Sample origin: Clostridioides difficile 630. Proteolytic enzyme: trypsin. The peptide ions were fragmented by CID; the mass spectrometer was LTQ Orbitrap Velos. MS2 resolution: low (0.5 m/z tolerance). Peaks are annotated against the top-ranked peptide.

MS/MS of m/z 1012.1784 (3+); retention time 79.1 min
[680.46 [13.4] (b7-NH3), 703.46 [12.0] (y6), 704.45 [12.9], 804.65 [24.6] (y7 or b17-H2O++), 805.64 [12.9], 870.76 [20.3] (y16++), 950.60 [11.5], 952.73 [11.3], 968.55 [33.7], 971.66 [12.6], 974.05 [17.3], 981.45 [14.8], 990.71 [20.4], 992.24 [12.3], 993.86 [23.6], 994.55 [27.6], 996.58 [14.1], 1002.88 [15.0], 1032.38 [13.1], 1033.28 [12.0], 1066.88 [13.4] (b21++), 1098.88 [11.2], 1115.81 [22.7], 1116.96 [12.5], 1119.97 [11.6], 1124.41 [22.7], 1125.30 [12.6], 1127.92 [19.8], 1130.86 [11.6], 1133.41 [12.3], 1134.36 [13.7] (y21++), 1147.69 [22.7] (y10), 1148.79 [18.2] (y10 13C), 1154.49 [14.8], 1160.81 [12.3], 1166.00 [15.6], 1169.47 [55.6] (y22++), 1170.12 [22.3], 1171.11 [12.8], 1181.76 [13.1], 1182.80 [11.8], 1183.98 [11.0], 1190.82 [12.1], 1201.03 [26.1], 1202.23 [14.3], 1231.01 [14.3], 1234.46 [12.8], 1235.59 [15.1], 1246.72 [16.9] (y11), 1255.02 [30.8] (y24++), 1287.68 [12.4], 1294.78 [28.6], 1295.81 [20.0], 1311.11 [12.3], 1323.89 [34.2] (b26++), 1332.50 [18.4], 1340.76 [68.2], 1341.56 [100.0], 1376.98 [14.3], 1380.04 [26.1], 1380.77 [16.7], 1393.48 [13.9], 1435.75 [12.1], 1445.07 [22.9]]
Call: EGNIIGIAEGN(+0.98)LLSAGDYVDEVTSNLIEK
Assignment confidence: very low
Other contenders: EGN(+0.98)IIGIAEGNLLSAGDYVDEVTSNLIEK [very low]; EGNIIGIAEGNLLSAGDYVDEVTSNLIEK as its M+1 isotope [very low]; EGNIIGIAEGNLLSAGDYVDEVTSN(+0.98)LIEK [very low]